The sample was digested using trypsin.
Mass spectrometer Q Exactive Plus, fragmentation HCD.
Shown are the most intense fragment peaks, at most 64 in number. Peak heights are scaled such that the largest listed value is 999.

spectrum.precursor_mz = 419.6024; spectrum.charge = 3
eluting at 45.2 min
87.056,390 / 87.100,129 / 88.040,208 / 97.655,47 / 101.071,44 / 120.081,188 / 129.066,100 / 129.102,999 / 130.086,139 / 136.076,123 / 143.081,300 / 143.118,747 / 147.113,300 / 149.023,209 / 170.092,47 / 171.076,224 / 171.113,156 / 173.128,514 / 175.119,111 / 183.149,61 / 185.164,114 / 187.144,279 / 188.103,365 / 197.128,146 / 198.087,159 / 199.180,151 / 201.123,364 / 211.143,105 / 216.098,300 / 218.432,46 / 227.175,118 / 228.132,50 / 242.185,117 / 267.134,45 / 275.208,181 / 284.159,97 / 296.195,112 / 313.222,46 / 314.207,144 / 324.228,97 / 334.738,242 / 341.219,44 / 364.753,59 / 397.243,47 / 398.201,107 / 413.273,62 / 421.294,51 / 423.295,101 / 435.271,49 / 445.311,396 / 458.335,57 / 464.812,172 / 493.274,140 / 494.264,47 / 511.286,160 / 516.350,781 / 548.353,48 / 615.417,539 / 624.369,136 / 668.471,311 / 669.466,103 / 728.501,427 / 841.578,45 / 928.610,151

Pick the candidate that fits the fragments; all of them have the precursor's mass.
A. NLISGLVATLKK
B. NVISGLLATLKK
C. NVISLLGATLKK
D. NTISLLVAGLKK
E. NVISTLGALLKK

Choice D, NTISLLVAGLKK. Matched b and y ion counts: 4 for A, 2 for B, 2 for C, 12 for D and 2 for E.

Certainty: 99%
Assignments:
a1	87.06
y1-H2O	129.10
y1-NH3	130.09
y1	147.11
a2	188.10
b2-H2O	198.09
b2	216.10
int(VAG)	228.13
y2	275.21
int(ISL-H2O)	296.20
int(ISL)	314.21
int(LVAG)	341.22
y7++	364.75
b4-H2O	398.20
int(SLLV)	413.27
y8++	421.29
y4	445.31
y9++	464.81
b5-H2O	511.29
y5	516.35
y6	615.42
b6-H2O	624.37
y7	728.50
y8	841.58
y9	928.61